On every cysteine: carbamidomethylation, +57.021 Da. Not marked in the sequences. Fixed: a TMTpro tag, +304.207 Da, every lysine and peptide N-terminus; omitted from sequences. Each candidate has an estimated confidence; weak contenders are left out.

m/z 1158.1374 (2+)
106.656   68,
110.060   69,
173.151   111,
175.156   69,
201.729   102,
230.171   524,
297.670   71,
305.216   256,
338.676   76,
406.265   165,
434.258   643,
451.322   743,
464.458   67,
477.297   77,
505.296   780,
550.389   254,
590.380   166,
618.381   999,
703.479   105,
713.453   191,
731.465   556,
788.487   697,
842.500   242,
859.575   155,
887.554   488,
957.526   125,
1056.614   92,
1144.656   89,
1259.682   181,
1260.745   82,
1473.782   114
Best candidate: EALLGVQEDVDEYVK
Assignment confidence: confident, 99%
Other contenders: -
Mass error: +2.1 ppm | Source protein: Reticulocalbin-2 (Rcn2, Q8BP92) | Protein's organism: Mus musculus | Precursor neutral mass: 2314.260 Da | Order not fixed by the main ion series: Q7-E8
Peak labels: 305.216 tag ion, 406.265 a1, 434.258 b1, 451.322 y1, 477.297 a2, 505.296 b2, 550.389 y2, 590.380 a3, 618.381 b3, 713.453 y3, 731.465 b4, 788.487 b5, 842.500 y4, 887.554 b6, 957.526 y5, 1144.656 b8, 1259.682 b9, 1473.782 b11

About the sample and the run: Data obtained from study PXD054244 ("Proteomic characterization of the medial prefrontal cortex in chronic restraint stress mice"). The biological source of the sample is Mus musculus. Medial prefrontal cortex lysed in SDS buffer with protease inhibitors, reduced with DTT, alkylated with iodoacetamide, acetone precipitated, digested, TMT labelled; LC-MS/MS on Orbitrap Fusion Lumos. Experimental condition: material: medial prefrontal cortex. Proteins were digested with trypsin. Source instrument: Orbitrap Fusion Lumos.